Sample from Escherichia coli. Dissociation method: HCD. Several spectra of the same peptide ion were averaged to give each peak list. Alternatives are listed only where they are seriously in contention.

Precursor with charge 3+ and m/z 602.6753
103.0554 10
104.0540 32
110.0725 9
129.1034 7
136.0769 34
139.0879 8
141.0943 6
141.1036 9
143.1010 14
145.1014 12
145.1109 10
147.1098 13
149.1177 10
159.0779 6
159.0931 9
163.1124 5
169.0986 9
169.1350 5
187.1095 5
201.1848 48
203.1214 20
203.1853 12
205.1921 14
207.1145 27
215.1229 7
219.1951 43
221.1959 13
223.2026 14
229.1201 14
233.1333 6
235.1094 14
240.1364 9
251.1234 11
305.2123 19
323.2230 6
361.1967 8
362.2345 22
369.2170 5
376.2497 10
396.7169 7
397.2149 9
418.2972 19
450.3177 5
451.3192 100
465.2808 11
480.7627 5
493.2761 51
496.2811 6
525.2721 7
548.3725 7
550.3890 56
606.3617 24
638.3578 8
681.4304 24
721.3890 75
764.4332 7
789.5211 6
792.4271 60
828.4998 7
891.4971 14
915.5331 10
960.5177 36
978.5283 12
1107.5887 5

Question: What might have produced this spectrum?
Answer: [iTRAQ8plex]-GMIN[Deamidated]AVSFMVK[iTRAQ8plex] 99%

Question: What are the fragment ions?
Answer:
mz,ion
451.3192,y1
550.3890,y2
681.4304,y3
828.4998,y4
915.5331,y5
362.2345,b1
493.2761,b2
606.3617,b3
721.3890,b4
792.4271,b5
891.4971,b6
978.5283,b7
960.5177,b7-18
1107.5887,b8-18
465.2808,a2
764.4332,a5
169.0986,VS-18 internal
187.1095,VS internal
207.1145,SF-28 internal
229.1201,IN[Deamidated] internal
235.1094,SF internal
104.0540,Imm-M
305.2123,cleaved tag

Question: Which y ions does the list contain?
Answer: y1, y2, y3, y4 and y5.